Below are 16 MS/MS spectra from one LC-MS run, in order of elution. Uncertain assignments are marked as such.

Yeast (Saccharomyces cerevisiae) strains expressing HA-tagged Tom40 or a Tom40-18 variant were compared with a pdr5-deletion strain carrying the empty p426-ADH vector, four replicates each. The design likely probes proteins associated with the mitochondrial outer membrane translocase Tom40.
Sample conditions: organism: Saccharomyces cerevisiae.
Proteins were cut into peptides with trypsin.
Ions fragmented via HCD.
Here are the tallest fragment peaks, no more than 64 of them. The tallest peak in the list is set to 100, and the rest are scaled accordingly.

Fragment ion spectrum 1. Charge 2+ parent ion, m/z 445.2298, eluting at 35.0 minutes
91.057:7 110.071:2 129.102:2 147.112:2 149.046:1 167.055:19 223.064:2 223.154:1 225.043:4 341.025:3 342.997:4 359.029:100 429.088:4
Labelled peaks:
- 110.07: imm. H
- 129.10: y1-H2O
- 147.11: y1
- 223.15: a2
Matches:
1. HLNTYNK [60%]
Measured neutral mass: 888.445 Da

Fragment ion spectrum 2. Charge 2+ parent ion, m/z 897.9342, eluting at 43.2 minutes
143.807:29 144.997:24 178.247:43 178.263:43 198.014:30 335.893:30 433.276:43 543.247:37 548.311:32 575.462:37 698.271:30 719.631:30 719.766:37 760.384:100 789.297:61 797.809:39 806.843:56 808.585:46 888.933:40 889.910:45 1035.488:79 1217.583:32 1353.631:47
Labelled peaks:
- 433.28: y4
- 548.31: y5
- 760.38: y7
- 888.93: prec-H2O++
- 1035.49: b10
- 1353.63: y12
Matches:
1. SPSVAHNENVPDDSKAK [90%]
Measured neutral mass: 1793.854 Da

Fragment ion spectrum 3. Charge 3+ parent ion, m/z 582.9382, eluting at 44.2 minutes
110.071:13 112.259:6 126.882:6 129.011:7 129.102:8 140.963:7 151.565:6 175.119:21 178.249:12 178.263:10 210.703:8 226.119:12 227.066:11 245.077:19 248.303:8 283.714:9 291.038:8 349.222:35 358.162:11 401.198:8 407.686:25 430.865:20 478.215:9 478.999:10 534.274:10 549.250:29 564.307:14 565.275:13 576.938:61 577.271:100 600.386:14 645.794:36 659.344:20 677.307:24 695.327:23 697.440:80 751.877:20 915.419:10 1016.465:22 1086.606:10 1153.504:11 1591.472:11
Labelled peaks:
- 110.07: imm. H
- 175.12: y1
- 227.07: b2-H2O
- 245.08: b2
- 358.16: b3
- 407.69: y6++
- 478.22: y3
- 549.25: y4
- 576.94: prec-H2O+++
- 577.27: y9++
- 645.79: y10++
- 677.31: y5
- 695.33: y11++
- 751.88: y12++
- 915.42: y7
- 1016.47: y8
- 1153.50: y9
Matches:
1. EDIVHHTTHQAC[+71.0371]ER [90%]
Measured neutral mass: 1745.793 Da

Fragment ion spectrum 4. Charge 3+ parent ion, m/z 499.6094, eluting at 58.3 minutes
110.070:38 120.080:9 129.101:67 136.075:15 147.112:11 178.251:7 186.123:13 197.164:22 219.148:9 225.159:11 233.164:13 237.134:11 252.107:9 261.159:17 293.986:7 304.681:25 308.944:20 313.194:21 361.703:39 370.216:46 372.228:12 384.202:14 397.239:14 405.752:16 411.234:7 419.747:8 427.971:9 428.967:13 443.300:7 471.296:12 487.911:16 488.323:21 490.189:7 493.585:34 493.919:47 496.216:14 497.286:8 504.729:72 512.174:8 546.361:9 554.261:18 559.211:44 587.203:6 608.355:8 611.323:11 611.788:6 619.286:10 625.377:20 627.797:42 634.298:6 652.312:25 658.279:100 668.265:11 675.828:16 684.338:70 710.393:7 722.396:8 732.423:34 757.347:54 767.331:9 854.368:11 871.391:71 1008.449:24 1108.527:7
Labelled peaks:
- 129.10: y1-H2O
- 136.08: imm. Y
- 147.11: y1
- 546.36: y5
- 634.30: b5-H2O
- 652.31: b5
- 732.42: y7
Matches:
1. KC[+71.0371]SVYIGEGTLKK [90%]
Measured neutral mass: 1495.806 Da

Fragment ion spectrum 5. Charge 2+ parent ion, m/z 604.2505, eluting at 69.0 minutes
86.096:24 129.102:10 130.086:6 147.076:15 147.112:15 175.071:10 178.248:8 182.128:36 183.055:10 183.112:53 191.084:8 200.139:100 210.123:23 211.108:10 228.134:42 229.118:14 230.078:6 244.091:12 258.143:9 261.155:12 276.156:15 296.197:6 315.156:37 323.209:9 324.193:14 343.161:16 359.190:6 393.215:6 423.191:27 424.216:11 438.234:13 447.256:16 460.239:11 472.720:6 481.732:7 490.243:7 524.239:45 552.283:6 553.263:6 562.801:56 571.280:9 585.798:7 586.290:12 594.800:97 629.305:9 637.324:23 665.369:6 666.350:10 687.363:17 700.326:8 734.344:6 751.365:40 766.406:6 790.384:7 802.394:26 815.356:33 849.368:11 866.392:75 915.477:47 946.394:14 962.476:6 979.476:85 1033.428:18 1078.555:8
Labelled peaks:
- 129.10: y1-H2O
- 130.09: y1-NH3
- 147.08: a2
- 147.11: y1
- 175.07: b2
- 244.09: b3-H2O
- 261.16: y2
- 424.22: y3
- 571.28: y4
- 700.33: y5
- 815.36: y6
- 946.39: y7
- 1033.43: y8
Matches:
1. SSSMDEFYNK [90%]
Measured neutral mass: 1206.486 Da
Probably co-isolated: QVLDNLTM[Oxidation]EK [z=2] - b2 228.13, y2 276.16, y3 423.19, y4 524.24, y5 637.32, y6 751.37, y7 866.39, y8 979.48

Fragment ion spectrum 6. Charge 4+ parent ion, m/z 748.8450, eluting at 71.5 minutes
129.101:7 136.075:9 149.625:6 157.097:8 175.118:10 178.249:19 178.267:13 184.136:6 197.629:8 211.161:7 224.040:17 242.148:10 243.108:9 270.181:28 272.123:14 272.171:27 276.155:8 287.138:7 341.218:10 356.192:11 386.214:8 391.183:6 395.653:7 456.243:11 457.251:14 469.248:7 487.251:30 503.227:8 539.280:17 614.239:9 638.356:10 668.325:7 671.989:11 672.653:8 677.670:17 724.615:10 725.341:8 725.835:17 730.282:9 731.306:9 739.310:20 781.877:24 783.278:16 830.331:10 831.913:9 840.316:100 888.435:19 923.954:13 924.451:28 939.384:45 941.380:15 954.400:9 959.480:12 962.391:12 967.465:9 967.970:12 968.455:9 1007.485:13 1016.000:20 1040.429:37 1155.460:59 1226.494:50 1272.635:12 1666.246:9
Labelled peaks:
- 129.10: y1-H2O
- 243.11: b2
- 356.19: b3
- 469.25: y4-H2O
- 487.25: y4
- 503.23: b4
- 668.33: y12++
- 677.67: y19+++
- 725.34: y13++
- 730.28: b6-NH3
- 781.88: y14++
- 830.33: b7-H2O
- 888.44: y16++
- 923.95: y17++
- 924.45: y17++ 13C
- 962.39: b8
- 967.47: y18++
- 967.97: y18++ 13C
- 1007.49: y19-NH3++
- 1016.00: y19++
Matches:
1. NQIM[Oxidation]DETNPSANVLNATDHSISHPENK [90%]
Measured neutral mass: 2991.351 Da

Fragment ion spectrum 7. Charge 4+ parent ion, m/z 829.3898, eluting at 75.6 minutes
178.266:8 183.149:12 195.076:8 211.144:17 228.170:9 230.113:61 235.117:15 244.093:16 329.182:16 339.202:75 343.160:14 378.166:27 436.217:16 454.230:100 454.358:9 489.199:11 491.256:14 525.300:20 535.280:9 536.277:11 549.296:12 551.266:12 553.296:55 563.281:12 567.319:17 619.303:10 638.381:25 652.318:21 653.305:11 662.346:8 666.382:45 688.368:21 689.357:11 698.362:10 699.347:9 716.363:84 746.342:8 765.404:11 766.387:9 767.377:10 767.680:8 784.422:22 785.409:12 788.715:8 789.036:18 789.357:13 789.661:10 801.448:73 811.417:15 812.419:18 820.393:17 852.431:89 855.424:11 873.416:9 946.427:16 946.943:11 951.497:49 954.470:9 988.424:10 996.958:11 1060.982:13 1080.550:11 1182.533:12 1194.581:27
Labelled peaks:
- 228.17: y2-H2O
- 230.11: b2
- 329.18: b3
- 343.16: internal-NEV
- 551.27: y4
- 652.32: y5
- 653.31: y11-NH3++
- 765.40: y6
- 852.43: y7
- 946.43: b16++
- 951.50: y8
- 988.42: b17-NH3++
- 996.96: b17++
- 1060.98: b18++
- 1080.55: y9
- 1182.53: b20++
- 1194.58: y10
Matches:
1. TQVPHVYTM[+15.9949]SPTKEEM[+15.9949]TQNEVSITC[+71.0371]MVK [90%]
Measured neutral mass: 3313.530 Da

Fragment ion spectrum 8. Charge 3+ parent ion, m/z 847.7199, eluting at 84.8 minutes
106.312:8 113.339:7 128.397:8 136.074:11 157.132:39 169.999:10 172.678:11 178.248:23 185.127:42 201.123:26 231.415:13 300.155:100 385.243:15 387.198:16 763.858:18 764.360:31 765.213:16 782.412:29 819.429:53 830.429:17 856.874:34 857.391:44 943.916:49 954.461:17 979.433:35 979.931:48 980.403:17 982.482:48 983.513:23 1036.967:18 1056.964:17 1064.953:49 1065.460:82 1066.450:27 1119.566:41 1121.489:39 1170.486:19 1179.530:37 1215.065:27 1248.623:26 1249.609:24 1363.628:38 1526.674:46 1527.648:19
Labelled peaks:
- 136.07: imm. Y
- 157.13: a2
- 185.13: b2
- 201.12: internal-SI
- 300.16: b3
- 387.20: y3-NH3
- 763.86: y12++
- 764.36: y12++ 13C
- 819.43: y7
- 856.87: y13++
- 943.92: y14++
- 979.43: y15++
- 979.93: y15++ 13C
- 982.48: y8
- 1064.95: y17++
- 1065.46: y17++ 13C
- 1119.57: y9
- 1121.49: y18++
- 1170.49: y19-NH3++
- 1363.63: y11
- 1526.67: y12
Matches:
1. IADLGNAC[+71.0371]WYDEHYTNSIQTR [90%]
Measured neutral mass: 2540.138 Da

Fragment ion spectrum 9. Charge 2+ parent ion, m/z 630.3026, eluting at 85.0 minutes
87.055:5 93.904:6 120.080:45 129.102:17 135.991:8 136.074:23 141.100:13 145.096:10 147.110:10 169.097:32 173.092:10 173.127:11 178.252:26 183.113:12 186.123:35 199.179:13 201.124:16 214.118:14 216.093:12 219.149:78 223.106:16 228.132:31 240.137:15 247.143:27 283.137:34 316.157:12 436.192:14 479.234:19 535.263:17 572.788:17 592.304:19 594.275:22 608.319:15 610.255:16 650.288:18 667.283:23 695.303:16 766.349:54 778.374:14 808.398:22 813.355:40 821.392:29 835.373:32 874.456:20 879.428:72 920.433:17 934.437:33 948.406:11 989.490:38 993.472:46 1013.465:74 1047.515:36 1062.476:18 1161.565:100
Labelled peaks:
- 120.08: imm. F
- 136.07: imm. Y
- 147.11: y1
- 219.15: a2
- 247.14: b2
- 436.19: y3
- 535.26: y4
- 592.30: b5-H2O
- 650.29: y5
- 813.36: y6
- 1013.47: y8
Matches:
1. FVSLYDVC[+71.0371]DK [90%]
Measured neutral mass: 1258.591 Da

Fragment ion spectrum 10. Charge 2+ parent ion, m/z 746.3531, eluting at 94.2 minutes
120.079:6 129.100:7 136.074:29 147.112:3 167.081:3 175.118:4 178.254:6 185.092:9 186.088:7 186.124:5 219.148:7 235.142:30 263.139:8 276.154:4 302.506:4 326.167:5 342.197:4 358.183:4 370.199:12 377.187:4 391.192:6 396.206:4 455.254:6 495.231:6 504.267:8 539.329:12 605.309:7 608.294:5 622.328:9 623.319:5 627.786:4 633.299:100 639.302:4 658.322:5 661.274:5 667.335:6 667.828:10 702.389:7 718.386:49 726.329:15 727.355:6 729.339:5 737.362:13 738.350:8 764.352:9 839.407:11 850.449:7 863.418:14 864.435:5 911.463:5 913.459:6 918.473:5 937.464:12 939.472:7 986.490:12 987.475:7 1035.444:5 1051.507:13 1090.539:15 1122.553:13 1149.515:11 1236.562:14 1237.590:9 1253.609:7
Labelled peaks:
- 120.08: imm. F
- 129.10: y1-H2O
- 136.07: imm. Y
- 147.11: y1
- 276.15: y2
- 639.30: y5
- 658.32: y11-H2O++
- 726.33: y6
- 737.36: prec-H2O++
- 839.41: y7
- 986.49: y8
- 1236.56: y10
Matches:
1. SAPSYFISFTDEK [98%]
Measured neutral mass: 1490.692 Da

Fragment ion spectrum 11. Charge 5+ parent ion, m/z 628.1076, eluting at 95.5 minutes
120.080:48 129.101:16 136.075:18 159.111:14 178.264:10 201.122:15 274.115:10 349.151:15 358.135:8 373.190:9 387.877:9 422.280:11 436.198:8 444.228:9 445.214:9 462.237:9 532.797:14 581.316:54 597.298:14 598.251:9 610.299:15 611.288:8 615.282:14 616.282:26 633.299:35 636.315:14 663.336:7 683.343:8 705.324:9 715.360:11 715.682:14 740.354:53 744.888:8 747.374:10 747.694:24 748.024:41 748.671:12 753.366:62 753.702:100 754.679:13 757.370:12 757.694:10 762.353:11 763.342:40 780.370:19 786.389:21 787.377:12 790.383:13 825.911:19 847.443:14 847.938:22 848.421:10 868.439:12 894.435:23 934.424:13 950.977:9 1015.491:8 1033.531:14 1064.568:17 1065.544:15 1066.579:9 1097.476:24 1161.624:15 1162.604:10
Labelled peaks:
- 120.08: imm. F
- 129.10: y1-H2O
- 136.08: imm. Y
- 349.15: b3
- 358.14: internal-NNE
- 387.88: y10+++
- 444.23: b4-H2O
- 445.21: b4-NH3
- 462.24: b4
- 532.80: y9++
- 581.32: y10++
- 615.28: b6-H2O
- 616.28: b6-NH3
- 633.30: b6
- 715.36: y17+++
- 740.35: y6
- 753.37: y18+++
- 753.70: y18+++ 13C
- 762.35: b7-H2O
- 763.34: b7-NH3
- 780.37: b7
- 786.39: y19+++
- 825.91: y13++
- 868.44: y7
- 894.44: y14++
- 950.98: y15++
- 1015.49: y16++
- 1064.57: y9
- 1161.62: y10
Matches:
1. QGYLGNFVNNEIHYYYPPVKPQGC[+71.0371]HK [90%]
Measured neutral mass: 3135.502 Da

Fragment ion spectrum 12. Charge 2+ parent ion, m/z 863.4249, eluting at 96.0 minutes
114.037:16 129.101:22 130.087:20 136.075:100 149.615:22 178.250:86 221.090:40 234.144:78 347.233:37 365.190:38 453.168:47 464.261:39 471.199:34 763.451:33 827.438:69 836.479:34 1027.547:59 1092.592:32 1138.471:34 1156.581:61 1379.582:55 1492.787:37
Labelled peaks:
- 130.09: y1-NH3
- 136.08: imm. Y
- 221.09: b2
- 365.19: y3
- 453.17: b4-H2O
- 464.26: y4
- 827.44: y7
- 1027.55: y9
- 1092.59: y10-CH4SO
- 1156.58: y10
Matches:
1. GYYSVETVSYLVAM[Oxidation]K [90%]
Measured neutral mass: 1724.835 Da

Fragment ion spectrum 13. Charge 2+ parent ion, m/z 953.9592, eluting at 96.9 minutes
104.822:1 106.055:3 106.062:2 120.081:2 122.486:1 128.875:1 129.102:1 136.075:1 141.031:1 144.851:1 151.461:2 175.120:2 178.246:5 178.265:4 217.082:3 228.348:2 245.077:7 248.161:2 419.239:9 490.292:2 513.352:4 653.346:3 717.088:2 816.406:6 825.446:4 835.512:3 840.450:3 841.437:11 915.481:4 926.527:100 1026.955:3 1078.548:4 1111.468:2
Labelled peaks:
- 129.10: y1-H2O
- 136.08: imm. Y
- 217.08: a2
- 245.08: b2
- 248.16: y2
- 490.29: y4
- 653.35: y5
- 816.41: y6
- 915.48: y7
- 1078.55: y8
Matches:
1. DEVSGNNLYVYYIETK [90%]
Measured neutral mass: 1905.904 Da

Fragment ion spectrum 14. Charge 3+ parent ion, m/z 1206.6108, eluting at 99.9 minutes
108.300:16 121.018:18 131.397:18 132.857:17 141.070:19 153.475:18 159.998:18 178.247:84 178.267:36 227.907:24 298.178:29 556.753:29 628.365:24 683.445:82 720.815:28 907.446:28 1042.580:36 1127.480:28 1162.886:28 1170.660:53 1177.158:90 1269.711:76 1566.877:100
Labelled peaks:
- 298.18: internal-VPT
- 628.37: b7
- 683.45: y6
- 1042.58: y10
- 1170.66: y12
- 1269.71: y13
- 1566.88: y16
Matches:
1. VSGSIAIC[+71.0371]GTDYPGSENMVVPTVVGAGSSQPINVIK [60%]
Measured neutral mass: 3616.811 Da

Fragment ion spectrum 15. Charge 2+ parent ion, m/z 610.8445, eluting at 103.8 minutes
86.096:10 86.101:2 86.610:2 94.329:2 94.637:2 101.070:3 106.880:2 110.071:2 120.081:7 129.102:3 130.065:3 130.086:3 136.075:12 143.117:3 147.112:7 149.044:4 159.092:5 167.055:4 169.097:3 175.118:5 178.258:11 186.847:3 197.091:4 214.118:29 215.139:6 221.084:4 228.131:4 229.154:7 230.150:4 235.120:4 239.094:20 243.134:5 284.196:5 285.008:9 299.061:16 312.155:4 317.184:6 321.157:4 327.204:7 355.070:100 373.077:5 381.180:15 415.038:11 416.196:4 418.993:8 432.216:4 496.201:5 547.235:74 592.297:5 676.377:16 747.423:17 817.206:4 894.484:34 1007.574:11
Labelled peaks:
- 86.10: imm. L/I
- 120.08: imm. F
- 175.12: y1
- 197.09: b2-NH3
- 214.12: b2
- 327.20: b3
- 676.38: y6
- 747.42: y7
- 894.48: y8
- 1007.57: y9
Matches:
1. VNIFAGMIISR [99%]
Measured neutral mass: 1219.674 Da

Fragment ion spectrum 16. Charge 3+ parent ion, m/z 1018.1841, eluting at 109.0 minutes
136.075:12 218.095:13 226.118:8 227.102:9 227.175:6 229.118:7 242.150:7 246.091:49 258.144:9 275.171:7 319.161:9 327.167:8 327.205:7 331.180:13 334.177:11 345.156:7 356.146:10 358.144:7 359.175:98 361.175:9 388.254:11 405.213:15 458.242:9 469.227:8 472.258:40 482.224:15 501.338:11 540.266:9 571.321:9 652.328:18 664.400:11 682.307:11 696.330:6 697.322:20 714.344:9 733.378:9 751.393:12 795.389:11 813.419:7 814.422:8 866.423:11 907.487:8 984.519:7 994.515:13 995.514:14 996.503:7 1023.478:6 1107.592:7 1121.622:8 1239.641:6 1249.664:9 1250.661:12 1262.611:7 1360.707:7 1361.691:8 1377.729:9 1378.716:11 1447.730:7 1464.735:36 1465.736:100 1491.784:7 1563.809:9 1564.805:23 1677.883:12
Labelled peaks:
- 136.08: imm. Y
- 258.14: y2-NH3
- 275.17: y2
- 334.18: b3
- 388.25: y3
- 405.21: b4
- 501.34: y4
- 664.40: y5
- 697.32: b6
- 1023.48: b9
- 1249.66: y10
- 1250.66: y10 13C
- 1360.71: y11-NH3
- 1377.73: y11
Matches:
1. AVYAYEPQTPEELAIQEDDLLYLLQK [90%]
Measured neutral mass: 3051.530 Da